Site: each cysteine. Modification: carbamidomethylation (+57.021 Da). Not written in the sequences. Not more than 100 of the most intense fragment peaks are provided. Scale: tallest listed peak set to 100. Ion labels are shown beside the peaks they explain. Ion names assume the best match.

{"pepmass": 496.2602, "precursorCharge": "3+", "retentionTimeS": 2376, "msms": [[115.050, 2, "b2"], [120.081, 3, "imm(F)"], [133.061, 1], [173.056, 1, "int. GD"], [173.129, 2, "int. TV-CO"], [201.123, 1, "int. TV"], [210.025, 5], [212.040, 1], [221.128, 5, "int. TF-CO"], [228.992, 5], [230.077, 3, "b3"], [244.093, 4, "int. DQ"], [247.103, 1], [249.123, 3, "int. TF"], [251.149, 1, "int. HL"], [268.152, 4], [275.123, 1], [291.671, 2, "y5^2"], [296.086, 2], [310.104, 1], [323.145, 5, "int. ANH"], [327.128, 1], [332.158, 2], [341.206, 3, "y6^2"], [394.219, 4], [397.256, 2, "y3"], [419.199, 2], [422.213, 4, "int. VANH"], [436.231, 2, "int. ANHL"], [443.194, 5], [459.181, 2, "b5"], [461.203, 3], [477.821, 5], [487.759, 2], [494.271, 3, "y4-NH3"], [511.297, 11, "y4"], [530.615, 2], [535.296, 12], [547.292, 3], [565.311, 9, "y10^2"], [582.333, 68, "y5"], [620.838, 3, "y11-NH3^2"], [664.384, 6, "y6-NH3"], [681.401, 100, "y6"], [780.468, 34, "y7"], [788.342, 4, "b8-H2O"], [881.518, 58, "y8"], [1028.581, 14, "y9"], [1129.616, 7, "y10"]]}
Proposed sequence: GGDQTFTVVANHLK, probability 99%
Mods: none
Monoisotopic mass: 1485.7576 Da
Precursor error: +0.8 ppm
Matched intensity: 86%
Protein's organism: Clavibacter nebraskensis
Stretches of unproven order: H12-K14

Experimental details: Sample organism: Clavibacter nebraskensis NCPPB 2581. Sample details: material: bacterial secretome; strain: DOAB232 (weakly aggressive); medium: tomato xylem sap (non-host). The digesting enzyme was trypsin. These spectra were measured on Q Exactive.